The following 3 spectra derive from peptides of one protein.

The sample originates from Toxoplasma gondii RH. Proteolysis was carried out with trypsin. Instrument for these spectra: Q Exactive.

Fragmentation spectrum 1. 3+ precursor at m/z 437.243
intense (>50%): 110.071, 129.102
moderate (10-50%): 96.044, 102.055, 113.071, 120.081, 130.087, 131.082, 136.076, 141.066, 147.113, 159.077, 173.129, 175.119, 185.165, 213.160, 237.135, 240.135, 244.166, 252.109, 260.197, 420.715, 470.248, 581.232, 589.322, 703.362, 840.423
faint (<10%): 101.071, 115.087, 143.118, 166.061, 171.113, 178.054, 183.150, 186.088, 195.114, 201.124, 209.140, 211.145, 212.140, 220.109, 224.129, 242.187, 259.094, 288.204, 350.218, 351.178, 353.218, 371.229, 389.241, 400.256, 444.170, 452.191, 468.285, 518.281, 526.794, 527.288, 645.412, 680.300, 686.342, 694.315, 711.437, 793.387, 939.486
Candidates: {"GTVLVHNAEELK": 0.99}
Explained peaks: {"y1-H2O": 129.102, "immonium H": 110.071, "internal VL-CO": 185.165, "a2": 131.082, "y7(2+)": 420.715, "y1": 147.113, "y6": 703.362, "y2": 260.197, "y1-NH3": 130.087, "internal VL": 213.160, "b2": 159.077, "b3-H2O": 240.135, "y7": 840.423, "internal TV-CO": 173.129, "internal VH": 237.135, "immonium E": 102.055, "y5": 589.322, "b2-H2O": 141.066, "internal HN": 252.109, "y8(2+)": 470.248, "internal LVH": 350.218, "internal NAEE": 444.170, "y9(2+)": 526.794, "y4": 518.281, "b4": 371.229, "internal TV": 201.124, "y8": 939.486, "internal NA": 186.088, "internal VHN": 351.178, "y3": 389.241, "internal VH-CO": 209.140, "y2-H2O": 242.187, "internal HNAE": 452.191, "y6-NH3": 686.342, "internal EE": 259.094, "b4-H2O": 353.218}

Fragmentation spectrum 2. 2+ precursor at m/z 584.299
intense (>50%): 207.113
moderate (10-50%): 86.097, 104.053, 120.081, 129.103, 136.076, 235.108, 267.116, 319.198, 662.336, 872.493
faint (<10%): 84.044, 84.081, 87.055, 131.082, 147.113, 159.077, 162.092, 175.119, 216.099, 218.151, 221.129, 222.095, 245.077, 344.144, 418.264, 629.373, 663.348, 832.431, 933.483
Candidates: {"SFTGIDEVTAK": 0.99}
Explained peaks: {"a2": 207.113, "immonium F": 120.081, "b2": 235.108, "immonium L/I": 86.097, "y3": 319.198, "y1-H2O": 129.103, "y6": 662.336, "y1": 147.113, "internal TG-CO": 131.082, "y8": 832.431, "internal TG": 159.077, "y4": 418.264, "immonium K-NH3": 84.081, "internal DE": 245.077, "y9": 933.483, "internal DEV": 344.144, "y2": 218.151, "immonium E-H2O": 84.044}

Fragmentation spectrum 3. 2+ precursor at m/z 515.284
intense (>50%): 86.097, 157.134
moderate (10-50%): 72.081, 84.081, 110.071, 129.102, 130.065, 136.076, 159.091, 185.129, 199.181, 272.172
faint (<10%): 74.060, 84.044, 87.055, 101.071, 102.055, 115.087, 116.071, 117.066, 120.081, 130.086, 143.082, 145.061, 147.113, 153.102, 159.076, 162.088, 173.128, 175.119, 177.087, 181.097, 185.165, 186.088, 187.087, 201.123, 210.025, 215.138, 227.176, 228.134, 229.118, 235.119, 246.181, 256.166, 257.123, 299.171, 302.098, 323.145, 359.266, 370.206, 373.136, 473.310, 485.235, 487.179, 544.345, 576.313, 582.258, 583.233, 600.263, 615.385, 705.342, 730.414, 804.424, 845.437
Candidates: {"AIDDAANLVK": 0.99}
Explained peaks: {"immonium L/I": 86.097, "a2": 157.134, "y1-H2O": 129.102, "immonium V": 72.081, "immonium K-NH3": 84.081, "b2": 185.129, "y1": 147.113, "y8": 845.437, "internal DDA": 302.098, "internal AA-CO": 115.087, "y1-NH3": 130.086, "y6": 615.385, "y5": 544.345, "y2": 246.181, "internal AA": 143.082, "internal DDAA": 373.136, "y7": 730.414, "y3": 359.266, "y4": 473.310, "internal ID-CO": 201.123, "internal AAN": 257.123, "internal ID": 229.118, "internal AN": 186.088, "immonium N": 87.055, "internal NL": 228.134, "internal ANL": 299.171, "internal AANL": 370.206}

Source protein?
CCT-theta (BN1205_035610, A0A125YSE3).

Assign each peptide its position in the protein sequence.
SFTGIDEVTAK (18-28), GTVLVHNAEELK (254-265), AIDDAANLVK (389-398).

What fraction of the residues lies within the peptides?
33 of its 556 residues (6%).